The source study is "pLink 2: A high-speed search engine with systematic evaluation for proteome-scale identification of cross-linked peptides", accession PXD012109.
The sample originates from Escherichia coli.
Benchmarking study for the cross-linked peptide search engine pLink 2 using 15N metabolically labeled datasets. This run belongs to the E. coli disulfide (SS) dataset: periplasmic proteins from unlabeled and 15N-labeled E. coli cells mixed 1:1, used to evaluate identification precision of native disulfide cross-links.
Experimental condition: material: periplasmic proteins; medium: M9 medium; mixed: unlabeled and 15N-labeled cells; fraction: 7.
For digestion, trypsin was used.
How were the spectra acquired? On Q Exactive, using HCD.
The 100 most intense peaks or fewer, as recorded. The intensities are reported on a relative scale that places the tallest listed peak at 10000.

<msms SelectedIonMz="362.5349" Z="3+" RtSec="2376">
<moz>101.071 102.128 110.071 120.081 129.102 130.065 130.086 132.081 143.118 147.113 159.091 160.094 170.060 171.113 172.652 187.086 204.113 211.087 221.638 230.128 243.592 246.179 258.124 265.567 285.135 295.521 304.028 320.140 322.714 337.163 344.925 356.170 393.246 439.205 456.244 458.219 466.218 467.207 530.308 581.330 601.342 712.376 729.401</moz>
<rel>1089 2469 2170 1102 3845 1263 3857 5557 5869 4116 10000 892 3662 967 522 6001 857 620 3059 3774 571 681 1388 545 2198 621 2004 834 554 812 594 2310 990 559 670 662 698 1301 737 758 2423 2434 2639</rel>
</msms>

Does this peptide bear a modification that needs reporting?
Nope.

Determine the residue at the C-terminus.
It is lysine (K).

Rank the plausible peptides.
VAWQAHFVK
Posterior probability: 99%

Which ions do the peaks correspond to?
* 101.071 = Imm-Q
* 110.071 = Imm-H
* 120.081 = Imm-F
* 129.102 = y1-H2O
* 130.086 = y1-NH3
* 143.118 = a2
* 147.113 = y1
* 159.091 = Imm-W
* 160.094 = Imm-W 13C
* 171.113 = b2
* 230.128 = internal AW-CO
* 246.179 = y2
* 258.124 = internal AW
* 285.135 = internal HF
* 337.163 = internal QAH
* 356.170 = internal AHF
* 393.246 = y3
* 530.308 = y4
* 601.342 = y5
* 712.376 = y6-NH3
* 729.401 = y6

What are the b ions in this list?
b2.

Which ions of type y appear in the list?
y1, y2, y3, y4, y5 and y6.

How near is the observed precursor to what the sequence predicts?
Calculation gives m/z 362.5345, hence an error of +1.0 ppm.

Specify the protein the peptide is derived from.
Phosphoenolpyruvate carboxykinase (ATP) (pckA, Q8X733), residues 141 to 149.